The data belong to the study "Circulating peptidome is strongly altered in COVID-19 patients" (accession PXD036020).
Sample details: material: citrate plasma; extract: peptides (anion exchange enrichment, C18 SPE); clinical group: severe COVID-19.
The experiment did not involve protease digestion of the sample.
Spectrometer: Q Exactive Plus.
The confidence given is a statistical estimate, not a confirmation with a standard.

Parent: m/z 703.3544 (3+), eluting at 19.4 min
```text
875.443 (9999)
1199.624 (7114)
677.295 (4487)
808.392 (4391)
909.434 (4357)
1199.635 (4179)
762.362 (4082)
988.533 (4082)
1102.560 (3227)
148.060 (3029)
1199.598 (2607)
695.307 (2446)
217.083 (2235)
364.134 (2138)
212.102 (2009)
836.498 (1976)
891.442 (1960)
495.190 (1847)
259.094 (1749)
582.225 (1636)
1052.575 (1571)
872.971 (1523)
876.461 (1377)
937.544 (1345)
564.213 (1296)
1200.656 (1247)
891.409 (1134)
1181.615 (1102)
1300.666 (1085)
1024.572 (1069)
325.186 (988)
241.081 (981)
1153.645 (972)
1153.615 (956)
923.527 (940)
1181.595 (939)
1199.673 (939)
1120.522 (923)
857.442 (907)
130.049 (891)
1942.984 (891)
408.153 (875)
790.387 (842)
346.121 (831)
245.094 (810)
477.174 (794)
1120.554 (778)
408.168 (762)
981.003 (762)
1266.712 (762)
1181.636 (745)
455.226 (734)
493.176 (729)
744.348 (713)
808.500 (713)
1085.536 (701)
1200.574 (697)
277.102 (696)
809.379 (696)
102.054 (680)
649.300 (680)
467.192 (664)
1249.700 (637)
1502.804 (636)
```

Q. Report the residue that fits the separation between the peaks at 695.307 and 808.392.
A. The observed gap, 113.085, agrees with the residue mass of leucine or isoleucine (L/I), 113.084.

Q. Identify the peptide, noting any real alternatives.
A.
1. SPM(+15.99)YSIITPNILRLESEE [firm]

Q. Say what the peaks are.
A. 102.05 Imm-E, 130.05 y(1)-18, 148.06 y(1), 212.10 int(PN), 217.08 int(ES), 245.09 int(PM(+15.99)), 259.09 y(2)-18, 277.10 y(2), 325.19 int(PNI), 346.12 y(3)-18, 364.13 y(3), 408.15 int(PM(+15.99)Y), 467.19 a(4), 477.17 b(4)-18, 493.18 y(4), 495.19 b(4), 564.21 b(5)-18, 582.23 b(5), 677.30 b(6)-18, 695.31 b(6), 744.35 y(6)-18, 762.36 y(6), 790.39 b(7)-18, 808.39 b(7), 857.44 y(7)-18, 872.97 b(15)(2+), 875.44 y(7), 876.46 y(7) iso1, 891.44 b(8)-18, 909.43 b(8), 981.00 b(17)(2+), 988.53 y(8), 1085.54 y(9)-17, 1102.56 y(9), 1120.52 b(10), 1181.62 y(10)-18, 1199.62 y(10), 1300.67 y(11), 1502.80 b(13), 1942.98 b(17)-18

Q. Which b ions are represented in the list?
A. b4, b5, b6, b7, b8, b10, b13, b15 and b17.

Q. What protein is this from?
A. Complement C3 (C3, P01024), residues 23 to 40.

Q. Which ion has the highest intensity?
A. At m/z 875.443 the ion is y(7), which denotes the last 7 residues (LRLESEE), charge 1+.

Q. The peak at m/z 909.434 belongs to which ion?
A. m/z 909.434 is due to b(8), that is, the first 8 residues (SPMYSIIT), charge 1+.